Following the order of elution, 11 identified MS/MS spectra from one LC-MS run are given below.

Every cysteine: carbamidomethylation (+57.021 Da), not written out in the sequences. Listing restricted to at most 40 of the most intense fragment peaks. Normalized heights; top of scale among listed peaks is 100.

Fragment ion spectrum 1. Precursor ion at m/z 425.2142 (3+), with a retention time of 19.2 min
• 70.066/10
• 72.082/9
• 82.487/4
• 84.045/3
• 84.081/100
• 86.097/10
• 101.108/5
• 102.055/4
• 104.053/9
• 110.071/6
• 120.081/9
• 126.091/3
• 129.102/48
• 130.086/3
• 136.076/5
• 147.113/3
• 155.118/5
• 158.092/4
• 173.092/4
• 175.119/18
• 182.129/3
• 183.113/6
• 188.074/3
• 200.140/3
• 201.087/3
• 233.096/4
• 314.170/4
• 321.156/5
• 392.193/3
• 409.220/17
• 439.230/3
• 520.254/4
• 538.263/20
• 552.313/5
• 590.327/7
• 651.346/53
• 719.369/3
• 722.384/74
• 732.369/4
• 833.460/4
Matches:
1) AEQQQHLYTR	very high
Theoretical neutral mass: 1272.6211 Da | Precursor error: -0.3 ppm | Bond coverage: 5 of 9 | Order taken from the database: A1-E2, Q5-H6, Y8-T9
Ions assigned:
• 70.066/10 "?"
• 72.082/9 "?"
• 82.487/4 "?"
• 84.045/3 "E-H2O immonium"
• 84.081/100 "?"
• 86.097/10 "L/I immonium"
• 101.108/5 "?"
• 102.055/4 "E immonium"
• 104.053/9 "?"
• 110.071/6 "H immonium"
• 120.081/9 "?"
• 126.091/3 "?"
• 129.102/48 "?"
• 130.086/3 "?"
• 136.076/5 "Y immonium"
• 147.113/3 "?"
• 155.118/5 "?"
• 158.092/4 "y1-NH3"
• 173.092/4 "a2"
• 175.119/18 "y1"
• 182.129/3 "?"
• 183.113/6 "?"
• 188.074/3 "?"
• 200.140/3 "?"
• 201.087/3 "b2"
• 233.096/4 "?"
• 314.170/4 "?"
• 321.156/5 "?"
• 392.193/3 "?"
• 409.220/17 "y6(2+)"
• 439.230/3 "y3"
• 520.254/4 "?"
• 538.263/20 "?"
• 552.313/5 "y4"
• 590.327/7 "?"
• 651.346/53 "?"
• 719.369/3 "?"
• 722.384/74 "?"
• 732.369/4 "?"
• 833.460/4 "?"

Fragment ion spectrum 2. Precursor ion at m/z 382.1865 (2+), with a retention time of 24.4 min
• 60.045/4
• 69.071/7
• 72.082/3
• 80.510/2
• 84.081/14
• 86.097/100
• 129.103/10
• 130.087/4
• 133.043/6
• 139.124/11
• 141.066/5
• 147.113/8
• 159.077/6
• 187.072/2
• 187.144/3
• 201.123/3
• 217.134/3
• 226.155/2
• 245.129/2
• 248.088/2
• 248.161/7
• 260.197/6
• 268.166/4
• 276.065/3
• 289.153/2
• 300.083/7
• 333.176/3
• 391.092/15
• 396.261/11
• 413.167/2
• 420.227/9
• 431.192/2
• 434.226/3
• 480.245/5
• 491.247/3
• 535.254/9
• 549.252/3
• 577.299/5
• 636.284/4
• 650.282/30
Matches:
1) GEPFADK	high
Theoretical neutral mass: 762.3548 Da | Precursor error: +4.7 ppm | Bond coverage: 4 of 6 | Order taken from the database: G1-E2, A5-D6
Ions assigned:
• 60.045/4 "?"
• 69.071/7 "?"
• 72.082/3 "?"
• 80.510/2 "?"
• 84.081/14 "K-NH3 immonium"
• 86.097/100 "?"
• 129.103/10 "y1-H2O"
• 130.087/4 "y1-NH3"
• 133.043/6 "?"
• 139.124/11 "?"
• 141.066/5 "?"
• 147.113/8 "y1"
• 159.077/6 "a2"
• 187.072/2 "b2"
• 187.144/3 "?"
• 201.123/3 "?"
• 217.134/3 "?"
• 226.155/2 "?"
• 245.129/2 "?"
• 248.088/2 "?"
• 248.161/7 "?"
• 260.197/6 "?"
• 268.166/4 "?"
• 276.065/3 "?"
• 289.153/2 "y5(2+)"
• 300.083/7 "?"
• 333.176/3 "y3"
• 391.092/15 "?"
• 396.261/11 "?"
• 413.167/2 "?"
• 420.227/9 "?"
• 431.192/2 "b4"
• 434.226/3 "?"
• 480.245/5 "y4"
• 491.247/3 "?"
• 535.254/9 "?"
• 549.252/3 "?"
• 577.299/5 "y5"
• 636.284/4 "?"
• 650.282/30 "?"
Apparently also in the isolation window: KPGILSDADTK (3+, m/z 382.21): b2 (226.155); y2 (248.161); b4 (396.261); y4 (434.226); y5 (549.252); y6 (636.284)

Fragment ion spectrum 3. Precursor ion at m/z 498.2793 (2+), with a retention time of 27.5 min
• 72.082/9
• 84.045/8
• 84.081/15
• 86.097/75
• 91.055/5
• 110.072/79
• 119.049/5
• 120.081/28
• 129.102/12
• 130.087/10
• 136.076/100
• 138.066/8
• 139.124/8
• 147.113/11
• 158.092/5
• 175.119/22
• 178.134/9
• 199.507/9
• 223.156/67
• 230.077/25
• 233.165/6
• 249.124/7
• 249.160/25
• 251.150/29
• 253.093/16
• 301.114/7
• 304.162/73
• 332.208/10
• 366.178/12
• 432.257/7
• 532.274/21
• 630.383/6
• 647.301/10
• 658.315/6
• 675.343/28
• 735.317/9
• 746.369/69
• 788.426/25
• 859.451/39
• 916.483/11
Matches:
1) DHLLVAAEK	high
Theoretical neutral mass: 994.5447 Da | Precursor error: -0.7 ppm | Bond coverage: 3 of 8 | Order taken from the database: D1-H2, L4-E8
Ions assigned:
• 72.082/9 "V immonium"
• 84.045/8 "E-H2O immonium"
• 84.081/15 "K-NH3 immonium"
• 86.097/75 "L/I immonium"
• 91.055/5 "?"
• 110.072/79 "H immonium"
• 119.049/5 "?"
• 120.081/28 "?"
• 129.102/12 "y1-H2O"
• 130.087/10 "y1-NH3"
• 136.076/100 "?"
• 138.066/8 "?"
• 139.124/8 "?"
• 147.113/11 "y1"
• 158.092/5 "?"
• 175.119/22 "?"
• 178.134/9 "?"
• 199.507/9 "?"
• 223.156/67 "?"
• 230.077/25 "?"
• 233.165/6 "?"
• 249.124/7 "?"
• 249.160/25 "?"
• 251.150/29 "?"
• 253.093/16 "b2"
• 301.114/7 "?"
• 304.162/73 "?"
• 332.208/10 "?"
• 366.178/12 "b3"
• 432.257/7 "y8-NH3(2+)"
• 532.274/21 "?"
• 630.383/6 "y6"
• 647.301/10 "?"
• 658.315/6 "?"
• 675.343/28 "?"
• 735.317/9 "?"
• 746.369/69 "?"
• 788.426/25 "?"
• 859.451/39 "?"
• 916.483/11 "?"
Apparently also in the isolation window: HIVDIDER (2+, m/z 498.76): y1 (175.119); b2 (251.150); y2 (304.162); y4 (532.274); y5 (647.301); y6 (746.369); y7 (859.451)

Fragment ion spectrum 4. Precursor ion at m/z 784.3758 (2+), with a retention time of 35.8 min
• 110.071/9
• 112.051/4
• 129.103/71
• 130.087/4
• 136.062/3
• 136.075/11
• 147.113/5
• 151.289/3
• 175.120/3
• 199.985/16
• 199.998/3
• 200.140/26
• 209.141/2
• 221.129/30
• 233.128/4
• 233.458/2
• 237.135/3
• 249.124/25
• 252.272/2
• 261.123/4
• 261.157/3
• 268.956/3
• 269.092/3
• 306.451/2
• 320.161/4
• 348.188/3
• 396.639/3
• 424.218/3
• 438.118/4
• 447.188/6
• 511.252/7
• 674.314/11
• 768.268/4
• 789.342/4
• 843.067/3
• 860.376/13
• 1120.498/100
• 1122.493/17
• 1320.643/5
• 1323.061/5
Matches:
1) TFAKPYADYSGGYK	very high
Theoretical neutral mass: 1566.7355 Da | Precursor error: +1.0 ppm | Bond coverage: 9 of 13 | Order taken from the database: T1-F2, P5-Y6, G11-Y13
Ions assigned:
• 110.071/9 "?"
• 112.051/4 "?"
• 129.103/71 "y1-H2O"
• 130.087/4 "y1-NH3"
• 136.062/3 "?"
• 136.075/11 "Y immonium"
• 147.113/5 "y1"
• 151.289/3 "?"
• 175.120/3 "?"
• 199.985/16 "?"
• 199.998/3 "?"
• 200.140/26 "int(AK)"
• 209.141/2 "?"
• 221.129/30 "a2"
• 233.128/4 "int(PY-CO)"
• 233.458/2 "?"
• 237.135/3 "?"
• 249.124/25 "b2"
• 252.272/2 "?"
• 261.123/4 "int(PY)"
• 261.157/3 "?"
• 268.956/3 "?"
• 269.092/3 "?"
• 306.451/2 "?"
• 320.161/4 "b3"
• 348.188/3 "?"
• 396.639/3 "?"
• 424.218/3 "y4"
• 438.118/4 "?"
• 447.188/6 "int(PYAD)"
• 511.252/7 "y5"
• 674.314/11 "y6"
• 768.268/4 "?"
• 789.342/4 "y7"
• 843.067/3 "?"
• 860.376/13 "y8"
• 1120.498/100 "y10"
• 1122.493/17 "?"
• 1320.643/5 "?"
• 1323.061/5 "?"

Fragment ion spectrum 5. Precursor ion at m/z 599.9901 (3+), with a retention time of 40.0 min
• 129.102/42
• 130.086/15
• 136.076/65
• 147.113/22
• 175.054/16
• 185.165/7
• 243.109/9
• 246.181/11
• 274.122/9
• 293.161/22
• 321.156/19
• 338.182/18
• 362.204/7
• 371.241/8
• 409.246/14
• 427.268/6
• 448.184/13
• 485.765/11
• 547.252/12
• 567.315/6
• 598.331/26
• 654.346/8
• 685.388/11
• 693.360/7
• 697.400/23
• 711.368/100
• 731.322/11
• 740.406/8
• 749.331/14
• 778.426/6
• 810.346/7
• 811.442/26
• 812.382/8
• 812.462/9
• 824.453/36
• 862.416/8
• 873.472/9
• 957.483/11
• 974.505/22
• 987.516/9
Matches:
1) AGGKIGNVNYLGSGTYVK	very high
Theoretical neutral mass: 1796.9421 Da | Precursor error: +3.5 ppm | Bond coverage: 11 of 17 | Order taken from the database: A1-I5, G6-N7, G14-T15
Ions assigned:
• 129.102/42 "y1-H2O"
• 130.086/15 "y1-NH3"
• 136.076/65 "Y immonium"
• 147.113/22 "y1"
• 175.054/16 "?"
• 185.165/7 "?"
• 243.109/9 "?"
• 246.181/11 "y2"
• 274.122/9 "?"
• 293.161/22 "?"
• 321.156/19 "?"
• 338.182/18 "?"
• 362.204/7 "?"
• 371.241/8 "?"
• 409.246/14 "y3"
• 427.268/6 "b5"
• 448.184/13 "?"
• 485.765/11 "?"
• 547.252/12 "?"
• 567.315/6 "y5"
• 598.331/26 "b7"
• 654.346/8 "y6"
• 685.388/11 "?"
• 693.360/7 "y7-H2O"
• 697.400/23 "b8"
• 711.368/100 "y7"
• 731.322/11 "?"
• 740.406/8 "?"
• 749.331/14 "?"
• 778.426/6 "?"
• 810.346/7 "?"
• 811.442/26 "b9"
• 812.382/8 "?"
• 812.462/9 "?"
• 824.453/36 "y8"
• 862.416/8 "?"
• 873.472/9 "?"
• 957.483/11 "b10-NH3"
• 974.505/22 "b10"
• 987.516/9 "y9"

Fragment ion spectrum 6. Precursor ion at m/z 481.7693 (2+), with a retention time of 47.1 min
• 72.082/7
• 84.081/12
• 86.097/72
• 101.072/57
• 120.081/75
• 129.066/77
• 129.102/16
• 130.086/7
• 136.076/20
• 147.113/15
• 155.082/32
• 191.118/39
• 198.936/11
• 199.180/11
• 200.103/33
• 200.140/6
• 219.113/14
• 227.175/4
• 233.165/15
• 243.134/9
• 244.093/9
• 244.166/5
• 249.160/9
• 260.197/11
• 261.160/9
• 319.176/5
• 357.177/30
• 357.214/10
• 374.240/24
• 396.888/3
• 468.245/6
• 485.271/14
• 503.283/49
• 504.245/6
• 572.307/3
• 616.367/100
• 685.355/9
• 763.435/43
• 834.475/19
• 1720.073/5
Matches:
1) GAAFLENLK	very high
Theoretical neutral mass: 961.5233 Da | Precursor error: +0.8 ppm | Bond coverage: 7 of 8 | Order taken from the database: G1-A2
Ions assigned:
• 72.082/7 "?"
• 84.081/12 "K-NH3 immonium"
• 86.097/72 "L/I immonium"
• 101.072/57 "a2"
• 120.081/75 "F immonium"
• 129.066/77 "b2"
• 129.102/16 "y1-H2O"
• 130.086/7 "y1-NH3"
• 136.076/20 "?"
• 147.113/15 "y1"
• 155.082/32 "?"
• 191.118/39 "int(AF-CO)"
• 198.936/11 "?"
• 199.180/11 "?"
• 200.103/33 "b3"
• 200.140/6 "?"
• 219.113/14 "int(AF)"
• 227.175/4 "?"
• 233.165/15 "int(FL-CO)"
• 243.134/9 "int(LE)"
• 244.093/9 "int(EN)"
• 244.166/5 "?"
• 249.160/9 "?"
• 260.197/11 "y2"
• 261.160/9 "int(FL)"
• 319.176/5 "?"
• 357.177/30 "int(LEN)"
• 357.214/10 "y3-NH3"
• 374.240/24 "y3"
• 396.888/3 "?"
• 468.245/6 "?"
• 485.271/14 "y4-H2O"
• 503.283/49 "y4"
• 504.245/6 "int(FLEN)"
• 572.307/3 "?"
• 616.367/100 "y5"
• 685.355/9 "?"
• 763.435/43 "y6"
• 834.475/19 "y7"
• 1720.073/5 "?"

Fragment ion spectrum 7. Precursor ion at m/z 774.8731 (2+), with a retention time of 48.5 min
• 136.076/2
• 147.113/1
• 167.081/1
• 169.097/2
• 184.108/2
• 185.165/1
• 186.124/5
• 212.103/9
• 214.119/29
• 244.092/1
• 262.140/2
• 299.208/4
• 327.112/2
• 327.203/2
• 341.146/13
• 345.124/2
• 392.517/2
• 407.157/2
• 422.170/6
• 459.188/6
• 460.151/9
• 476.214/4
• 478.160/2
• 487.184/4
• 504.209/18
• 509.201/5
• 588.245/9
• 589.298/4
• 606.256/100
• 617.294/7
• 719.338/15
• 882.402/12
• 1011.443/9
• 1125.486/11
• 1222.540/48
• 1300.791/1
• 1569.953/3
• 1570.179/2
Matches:
1) GGVIPNEYIPSCDK	very high
Theoretical neutral mass: 1547.7290 Da | Precursor error: +1.7 ppm | Bond coverage: 11 of 13 | Order taken from the database: G1-V3
Ions assigned:
• 136.076/2 "Y immonium"
• 147.113/1 "y1"
• 167.081/1 "?"
• 169.097/2 "?"
• 184.108/2 "int(PN-CO)"
• 185.165/1 "?"
• 186.124/5 "a3"
• 212.103/9 "int(PN)"
• 214.119/29 "b3"
• 244.092/1 "int(NE)"
• 262.140/2 "y2"
• 299.208/4 "a4"
• 327.112/2 "int(PSC-H2O)"
• 327.203/2 "b4"
• 341.146/13 "int(PNE)"
• 345.124/2 "int(PSC)"
• 392.517/2 "?"
• 407.157/2 "int(NEY)"
• 422.170/6 "y3"
• 459.188/6 "?"
• 460.151/9 "int(PSCD)"
• 476.214/4 "?"
• 478.160/2 "?"
• 487.184/4 "?"
• 504.209/18 "int(PNEY)"
• 509.201/5 "y4"
• 588.245/9 "y5-H2O"
• 589.298/4 "?"
• 606.256/100 "y5"
• 617.294/7 "int(PNEYI)"
• 719.338/15 "y6"
• 882.402/12 "y7"
• 1011.443/9 "y8"
• 1125.486/11 "y9"
• 1222.540/48 "y10"
• 1300.791/1 "?"
• 1569.953/3 "?"
• 1570.179/2 "?"

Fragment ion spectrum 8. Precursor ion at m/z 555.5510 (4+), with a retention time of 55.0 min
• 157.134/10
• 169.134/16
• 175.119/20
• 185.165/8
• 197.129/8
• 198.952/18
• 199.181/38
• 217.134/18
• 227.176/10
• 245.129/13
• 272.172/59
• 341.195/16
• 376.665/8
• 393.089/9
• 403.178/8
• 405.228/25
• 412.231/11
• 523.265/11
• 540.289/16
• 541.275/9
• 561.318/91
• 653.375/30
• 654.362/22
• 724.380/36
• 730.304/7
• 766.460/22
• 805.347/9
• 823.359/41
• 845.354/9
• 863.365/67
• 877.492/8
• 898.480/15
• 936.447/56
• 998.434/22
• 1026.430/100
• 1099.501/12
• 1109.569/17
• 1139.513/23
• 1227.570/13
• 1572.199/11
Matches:
1) IIPVDSEHSALYQLIQAHGK	high
Theoretical neutral mass: 2218.1746 Da | Precursor error: +0.1 ppm | Bond coverage: 6 of 19 | Order taken from the database: P3-Q13, H18-K20
Ions assigned:
• 157.134/10 "?"
• 169.134/16 "?"
• 175.119/20 "?"
• 185.165/8 "?"
• 197.129/8 "?"
• 198.952/18 "?"
• 199.181/38 "a2"
• 217.134/18 "?"
• 227.176/10 "b2"
• 245.129/13 "?"
• 272.172/59 "?"
• 341.195/16 "y3"
• 376.665/8 "?"
• 393.089/9 "?"
• 403.178/8 "?"
• 405.228/25 "?"
• 412.231/11 "y4"
• 523.265/11 "y5-NH3"
• 540.289/16 "y5"
• 541.275/9 "?"
• 561.318/91 "?"
• 653.375/30 "y6"
• 654.362/22 "?"
• 724.380/36 "?"
• 730.304/7 "?"
• 766.460/22 "y7"
• 805.347/9 "?"
• 823.359/41 "?"
• 845.354/9 "?"
• 863.365/67 "?"
• 877.492/8 "y8-NH3"
• 898.480/15 "?"
• 936.447/56 "?"
• 998.434/22 "?"
• 1026.430/100 "?"
• 1099.501/12 "?"
• 1109.569/17 "?"
• 1139.513/23 "?"
• 1227.570/13 "?"
• 1572.199/11 "?"

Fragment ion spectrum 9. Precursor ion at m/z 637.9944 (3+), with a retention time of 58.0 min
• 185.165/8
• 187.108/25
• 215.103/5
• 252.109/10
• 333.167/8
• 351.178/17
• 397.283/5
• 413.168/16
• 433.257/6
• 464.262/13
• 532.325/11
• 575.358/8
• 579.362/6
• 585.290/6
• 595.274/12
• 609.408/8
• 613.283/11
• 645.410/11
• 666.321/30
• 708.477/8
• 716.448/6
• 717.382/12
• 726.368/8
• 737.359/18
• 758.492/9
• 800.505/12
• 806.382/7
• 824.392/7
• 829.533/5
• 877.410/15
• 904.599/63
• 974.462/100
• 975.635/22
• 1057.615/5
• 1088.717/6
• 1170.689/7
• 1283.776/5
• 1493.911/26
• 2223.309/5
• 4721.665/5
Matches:
1) IVPEGESLIPCAEQLEK	high
Theoretical neutral mass: 1910.9659 Da | Precursor error: -2.4 ppm | Bond coverage: 4 of 16 | Order taken from the database: I1-E4, G5-I9, A12-K17
Ions assigned:
• 185.165/8 "a2"
• 187.108/25 "?"
• 215.103/5 "?"
• 252.109/10 "?"
• 333.167/8 "?"
• 351.178/17 "?"
• 397.283/5 "?"
• 413.168/16 "int(PEGE)"
• 433.257/6 "?"
• 464.262/13 "?"
• 532.325/11 "?"
• 575.358/8 "?"
• 579.362/6 "?"
• 585.290/6 "?"
• 595.274/12 "?"
• 609.408/8 "?"
• 613.283/11 "int(PEGESL)"
• 645.410/11 "?"
• 666.321/30 "?"
• 708.477/8 "?"
• 716.448/6 "?"
• 717.382/12 "y6"
• 726.368/8 "?"
• 737.359/18 "y13(2+)"
• 758.492/9 "?"
• 800.505/12 "?"
• 806.382/7 "?"
• 824.392/7 "?"
• 829.533/5 "?"
• 877.410/15 "y7"
• 904.599/63 "?"
• 974.462/100 "y8"
• 975.635/22 "?"
• 1057.615/5 "?"
• 1088.717/6 "?"
• 1170.689/7 "?"
• 1283.776/5 "?"
• 1493.911/26 "?"
• 2223.309/5 "?"
• 4721.665/5 "?"
Apparently also in the isolation window: DVNPAYTVAKPIILKQPEPIFAK (4+, m/z 638.87): b2 (215.103); y5 (575.358); y10 (1170.689); y11 (1283.776); y13 (1493.911)

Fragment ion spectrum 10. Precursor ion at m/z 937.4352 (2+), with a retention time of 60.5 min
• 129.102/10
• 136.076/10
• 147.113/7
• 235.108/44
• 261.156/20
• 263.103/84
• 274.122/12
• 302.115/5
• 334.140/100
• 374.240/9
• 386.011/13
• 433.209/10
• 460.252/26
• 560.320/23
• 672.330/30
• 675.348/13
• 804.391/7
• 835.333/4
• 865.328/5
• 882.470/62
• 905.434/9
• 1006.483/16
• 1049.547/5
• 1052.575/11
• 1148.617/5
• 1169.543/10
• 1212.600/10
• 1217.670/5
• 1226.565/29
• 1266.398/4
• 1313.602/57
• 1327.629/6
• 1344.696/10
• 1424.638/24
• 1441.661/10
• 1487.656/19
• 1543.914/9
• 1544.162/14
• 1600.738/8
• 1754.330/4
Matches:
1) DFAVQSGYTTEDWINK	very high
Theoretical neutral mass: 1872.8530 Da | Precursor error: +1.5 ppm | Bond coverage: 14 of 15 | Order taken from the database: D1-F2
Ions assigned:
• 129.102/10 "y1-H2O"
• 136.076/10 "Y immonium"
• 147.113/7 "y1"
• 235.108/44 "a2"
• 261.156/20 "y2"
• 263.103/84 "b2"
• 274.122/12 "?"
• 302.115/5 "int(DW)"
• 334.140/100 "b3"
• 374.240/9 "y3"
• 386.011/13 "?"
• 433.209/10 "b4"
• 460.252/26 "?"
• 560.320/23 "y4"
• 672.330/30 "?"
• 675.348/13 "y5"
• 804.391/7 "y6"
• 835.333/4 "?"
• 865.328/5 "?"
• 882.470/62 "?"
• 905.434/9 "y7"
• 1006.483/16 "y8"
• 1049.547/5 "?"
• 1052.575/11 "?"
• 1148.617/5 "?"
• 1169.543/10 "y9"
• 1212.600/10 "?"
• 1217.670/5 "?"
• 1226.565/29 "y10"
• 1266.398/4 "?"
• 1313.602/57 "y11"
• 1327.629/6 "?"
• 1344.696/10 "?"
• 1424.638/24 "y12-NH3"
• 1441.661/10 "y12"
• 1487.656/19 "?"
• 1543.914/9 "?"
• 1544.162/14 "?"
• 1600.738/8 "?"
• 1754.330/4 "?"
Apparently also in the isolation window: ICICDCGLPIPDGVER (2+, m/z 937.44): b2 (274.122); y4 (460.252); y6 (672.330); y8 (882.470); y10 (1052.575); y11 (1212.600); y12 (1327.629); y13 (1487.656); y14 (1600.738)

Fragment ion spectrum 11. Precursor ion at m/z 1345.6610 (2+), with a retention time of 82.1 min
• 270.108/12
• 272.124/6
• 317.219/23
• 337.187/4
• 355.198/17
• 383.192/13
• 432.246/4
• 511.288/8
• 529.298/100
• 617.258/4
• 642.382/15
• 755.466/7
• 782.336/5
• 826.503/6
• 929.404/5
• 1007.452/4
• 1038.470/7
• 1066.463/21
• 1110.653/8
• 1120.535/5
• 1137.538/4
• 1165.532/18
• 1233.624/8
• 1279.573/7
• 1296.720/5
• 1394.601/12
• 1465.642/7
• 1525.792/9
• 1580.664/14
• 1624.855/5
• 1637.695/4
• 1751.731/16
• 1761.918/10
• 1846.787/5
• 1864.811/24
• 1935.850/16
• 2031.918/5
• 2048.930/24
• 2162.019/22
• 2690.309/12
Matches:
1) DGVFSEFFHVNDADGNLALIPDGIK	very high
Theoretical neutral mass: 2689.3024 Da | Precursor error: +1.9 ppm | Bond coverage: 17 of 24 | Order taken from the database: D1-V3, F4-F7, G23-K25
Ions assigned:
• 270.108/12 "int(PDG)"
• 272.124/6 "b3"
• 317.219/23 "y3"
• 337.187/4 "?"
• 355.198/17 "?"
• 383.192/13 "int(IPDG)"
• 432.246/4 "y4"
• 511.288/8 "y5-H2O"
• 529.298/100 "y5"
• 617.258/4 "b6-H2O"
• 642.382/15 "y6"
• 755.466/7 "y7"
• 782.336/5 "b7"
• 826.503/6 "y8"
• 929.404/5 "b8"
• 1007.452/4 "?"
• 1038.470/7 "a9"
• 1066.463/21 "b9"
• 1110.653/8 "y11"
• 1120.535/5 "?"
• 1137.538/4 "a10"
• 1165.532/18 "b10"
• 1233.624/8 "?"
• 1279.573/7 "b11"
• 1296.720/5 "y13"
• 1394.601/12 "b12"
• 1465.642/7 "b13"
• 1525.792/9 "y15"
• 1580.664/14 "b14"
• 1624.855/5 "y16"
• 1637.695/4 "b15"
• 1751.731/16 "b16"
• 1761.918/10 "y17"
• 1846.787/5 "?"
• 1864.811/24 "b17"
• 1935.850/16 "b18"
• 2031.918/5 "b19-NH3"
• 2048.930/24 "b19"
• 2162.019/22 "b20"
• 2690.309/12 "precursor"

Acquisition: Recorded for this sample: organism: Treponema phagedenis; material: cell pellet. Protein cleavage by trypsin. Instrument: Q Exactive.